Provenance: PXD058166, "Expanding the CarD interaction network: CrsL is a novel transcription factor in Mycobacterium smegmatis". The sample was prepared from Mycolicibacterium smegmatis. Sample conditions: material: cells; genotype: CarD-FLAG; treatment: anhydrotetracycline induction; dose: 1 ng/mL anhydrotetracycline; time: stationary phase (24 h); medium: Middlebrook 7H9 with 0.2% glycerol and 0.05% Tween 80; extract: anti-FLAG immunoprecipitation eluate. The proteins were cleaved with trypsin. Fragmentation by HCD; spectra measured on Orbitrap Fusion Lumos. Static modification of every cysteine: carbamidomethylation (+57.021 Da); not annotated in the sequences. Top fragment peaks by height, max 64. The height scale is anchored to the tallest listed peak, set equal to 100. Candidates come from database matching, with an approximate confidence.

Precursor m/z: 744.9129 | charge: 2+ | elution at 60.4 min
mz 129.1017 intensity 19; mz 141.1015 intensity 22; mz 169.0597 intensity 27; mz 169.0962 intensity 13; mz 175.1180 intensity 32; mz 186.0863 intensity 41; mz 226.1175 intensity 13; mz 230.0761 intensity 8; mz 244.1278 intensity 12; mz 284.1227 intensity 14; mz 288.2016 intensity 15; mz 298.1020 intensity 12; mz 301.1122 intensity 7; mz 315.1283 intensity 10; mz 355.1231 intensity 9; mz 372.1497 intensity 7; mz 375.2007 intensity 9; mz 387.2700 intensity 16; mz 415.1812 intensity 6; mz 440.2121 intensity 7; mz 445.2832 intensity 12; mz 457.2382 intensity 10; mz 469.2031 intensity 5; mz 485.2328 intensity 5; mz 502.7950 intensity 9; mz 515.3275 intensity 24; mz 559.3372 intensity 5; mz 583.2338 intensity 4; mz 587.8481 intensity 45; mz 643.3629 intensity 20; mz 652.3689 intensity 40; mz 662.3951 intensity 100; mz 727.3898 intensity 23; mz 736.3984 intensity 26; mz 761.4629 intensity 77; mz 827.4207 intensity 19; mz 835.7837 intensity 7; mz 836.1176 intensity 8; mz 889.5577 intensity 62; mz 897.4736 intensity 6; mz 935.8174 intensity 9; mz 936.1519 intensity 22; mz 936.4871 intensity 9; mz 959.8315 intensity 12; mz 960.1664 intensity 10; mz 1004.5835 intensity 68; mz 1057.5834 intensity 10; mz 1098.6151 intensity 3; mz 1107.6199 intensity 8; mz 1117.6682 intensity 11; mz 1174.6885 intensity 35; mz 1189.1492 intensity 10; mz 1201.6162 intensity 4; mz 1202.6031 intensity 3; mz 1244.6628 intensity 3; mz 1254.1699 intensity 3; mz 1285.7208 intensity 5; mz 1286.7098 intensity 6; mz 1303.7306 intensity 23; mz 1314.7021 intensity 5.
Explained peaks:
175.1180 → y1
288.2016 → y2
387.2700 → y3
515.3275 → y4
662.3951 → y5
761.4629 → y6
889.5577 → y7
445.2832 → y7^2
1004.5835 → y8
502.7950 → y8^2
1117.6682 → y9
559.3372 → y9^2
1174.6885 → y10
587.8481 → y10^2
1303.7306 → y11
652.3689 → y11^2
186.0863 → b2
315.1283 → b3
372.1497 → b4
485.2328 → b5
827.4207 → b8
1201.6162 → b11
1314.7021 → b12
1285.7208 → y11-18
1286.7098 → y11-17
643.3629 → y11-18^2
169.0597 → b2-17
298.1020 → b3-17
355.1231 → b4-17
583.2338 → b6-17
457.2382 → a5
736.3984 → p-17^2
244.1278 → internal-DK
375.2007 → internal-VFQ
415.1812 → internal-EGLD
Candidate: GQEGLDKVFQVLR
Certainty: 99%
Alternatives: n/a
Modified residues: none; Theoretical neutral mass: 1487.8096 Da; Backbone bonds with an ion: 11 of 12; Protein: RNA polymerase-binding transcription factor CarD (carD, A0R561); Organism: Mycolicibacterium smegmatis; Specificity: one end was not made by the enzyme; Order not fixed by the main ion series: G1-Q2